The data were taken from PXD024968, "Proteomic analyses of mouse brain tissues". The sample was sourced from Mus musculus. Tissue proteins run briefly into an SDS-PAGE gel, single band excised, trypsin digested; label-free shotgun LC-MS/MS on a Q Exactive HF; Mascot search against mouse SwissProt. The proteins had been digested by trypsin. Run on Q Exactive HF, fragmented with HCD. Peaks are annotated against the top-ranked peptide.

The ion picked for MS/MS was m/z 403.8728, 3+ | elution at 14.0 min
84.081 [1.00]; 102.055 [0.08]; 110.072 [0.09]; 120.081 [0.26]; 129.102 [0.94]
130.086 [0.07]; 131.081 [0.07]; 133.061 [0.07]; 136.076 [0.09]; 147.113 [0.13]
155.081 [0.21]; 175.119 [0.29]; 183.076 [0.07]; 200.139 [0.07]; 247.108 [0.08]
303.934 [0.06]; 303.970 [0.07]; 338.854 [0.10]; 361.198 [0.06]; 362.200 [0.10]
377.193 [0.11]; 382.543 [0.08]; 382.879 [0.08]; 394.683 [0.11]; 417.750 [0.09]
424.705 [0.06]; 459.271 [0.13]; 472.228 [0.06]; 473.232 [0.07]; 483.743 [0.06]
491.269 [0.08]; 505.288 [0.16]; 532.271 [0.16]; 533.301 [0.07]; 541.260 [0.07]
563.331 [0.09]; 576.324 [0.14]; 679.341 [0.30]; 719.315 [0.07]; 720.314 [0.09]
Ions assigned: y1 +R 175.119 | y2 +W[+15.9949] 377.193 | y3 +K 505.288 | y4 +A 576.324 | y5++ +F 362.200 | y8++ +GAD 483.743 | y9++ +D 541.260 | immonium K-NH3 84.081 | immonium F 120.081
Hits:
1. KDGADFAKW[+15.9949]R	likely, 75%
2. anything else	long shot, 25%
Neutral mass: 1208.597 Da